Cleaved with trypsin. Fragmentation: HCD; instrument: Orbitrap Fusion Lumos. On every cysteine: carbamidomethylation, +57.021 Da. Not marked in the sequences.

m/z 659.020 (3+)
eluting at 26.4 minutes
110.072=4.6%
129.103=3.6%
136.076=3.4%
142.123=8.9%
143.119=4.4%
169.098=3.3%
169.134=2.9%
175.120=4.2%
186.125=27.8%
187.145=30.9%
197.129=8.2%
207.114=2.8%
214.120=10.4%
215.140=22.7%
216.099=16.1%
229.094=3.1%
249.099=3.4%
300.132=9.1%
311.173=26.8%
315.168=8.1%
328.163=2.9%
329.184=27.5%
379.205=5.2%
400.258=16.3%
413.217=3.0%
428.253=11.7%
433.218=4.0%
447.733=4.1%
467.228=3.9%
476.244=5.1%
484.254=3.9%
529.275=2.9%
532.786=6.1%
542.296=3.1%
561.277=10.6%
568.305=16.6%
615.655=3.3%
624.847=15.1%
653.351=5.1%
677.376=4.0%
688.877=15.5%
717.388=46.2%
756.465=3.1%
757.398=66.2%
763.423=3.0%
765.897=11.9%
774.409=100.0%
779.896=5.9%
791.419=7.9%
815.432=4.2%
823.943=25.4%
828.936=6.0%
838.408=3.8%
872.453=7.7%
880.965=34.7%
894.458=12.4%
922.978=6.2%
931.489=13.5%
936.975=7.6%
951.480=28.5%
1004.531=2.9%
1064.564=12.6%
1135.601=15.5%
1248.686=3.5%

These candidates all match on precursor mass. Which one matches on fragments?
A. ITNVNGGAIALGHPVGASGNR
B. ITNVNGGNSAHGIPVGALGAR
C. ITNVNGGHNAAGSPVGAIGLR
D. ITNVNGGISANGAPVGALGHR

ITNVNGGAIALGHPVGASGNR, labeled A. b and y ions matched: 25 for A, 11 for B, 11 for C and 11 for D.

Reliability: 0.99
Fragment matches: y1 +R at 175.120, y4 +SGN at 433.218, y6 +GA at 561.277, y8 +PV at 757.398, y8++ at 379.205, y9 +H at 894.458, y9++ at 447.733, y10 +G at 951.480, y10++ at 476.244, y11 +L at 1064.564, y11++ at 532.786, y12 +A at 1135.601, y12++ at 568.305, y13 +I at 1248.686, y13++ at 624.847, y15++ +GA at 688.877, y16++ +G at 717.388, y17++ +N at 774.409, y18++ +V at 823.943, y19++ +N at 880.965, y20++ +T at 931.489, b2 +IT at 215.140, b3 +N at 329.184, b4 +V at 428.253, b5 +N at 542.296, y17-NH3++ at 765.897, y19-NH3++ at 872.453, y20-NH3++ at 922.978, b2-H2O at 197.129, b3-H2O at 311.173, a2 at 187.145, a4 at 400.258, precursor-NH3+++ at 653.351, int(NV-CO) at 186.125, int(NV) at 214.120, int(TN) at 216.099, int(NGG) at 229.094, int(NGGA) at 300.132, int(TNV) at 315.168, int(NVN) at 328.163, imm(H) at 110.072